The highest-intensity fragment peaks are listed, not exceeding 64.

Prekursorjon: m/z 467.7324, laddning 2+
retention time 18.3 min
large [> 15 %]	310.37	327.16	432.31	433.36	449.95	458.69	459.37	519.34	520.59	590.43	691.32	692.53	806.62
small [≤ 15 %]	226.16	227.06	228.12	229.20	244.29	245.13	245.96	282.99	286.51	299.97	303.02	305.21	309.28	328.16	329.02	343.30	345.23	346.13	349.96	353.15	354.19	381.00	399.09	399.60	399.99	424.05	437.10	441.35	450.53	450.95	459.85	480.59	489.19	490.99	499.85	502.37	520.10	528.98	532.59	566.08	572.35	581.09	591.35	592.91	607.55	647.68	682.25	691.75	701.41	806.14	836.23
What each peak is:
- 432.31: y4
- 519.34: y5 +S
- 590.43: y6 +A
- 691.32: y7 +T
- 806.62: y8 +D
- 244.29: b2 +QD
- 229.20: y2-17
- 502.37: y5-17
- 226.16: b2-18
- 227.06: b2-17
- 327.16: b3-18
- 572.35: b6-18 or y6-18
- 458.69: parent-18(2+)
- 591.35: y6+i
Top hit: QDTASSVAR
Estimated confidence: 0.99
PTMs: none | Mass error: -1.4 ppm | Intensity explained: 51% | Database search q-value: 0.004 | Observed mass: 933.450 Da | Peptide ends: one end was not made by the enzyme | Stretches of unproven order: S6-R9

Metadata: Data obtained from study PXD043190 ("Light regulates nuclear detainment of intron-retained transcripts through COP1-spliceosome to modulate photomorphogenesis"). The sample was taken from Arabidopsis thaliana. Sample details: genotype: DCS5 overexpression (YFP tag); treatment: immunoprecipitation bait DCS5 (YFP tag). The protein sample was treated with trypsin for digestion. Fragmentation: HCD; instrument: Orbitrap Fusion. Fragment tolerance: 0.5 m/z.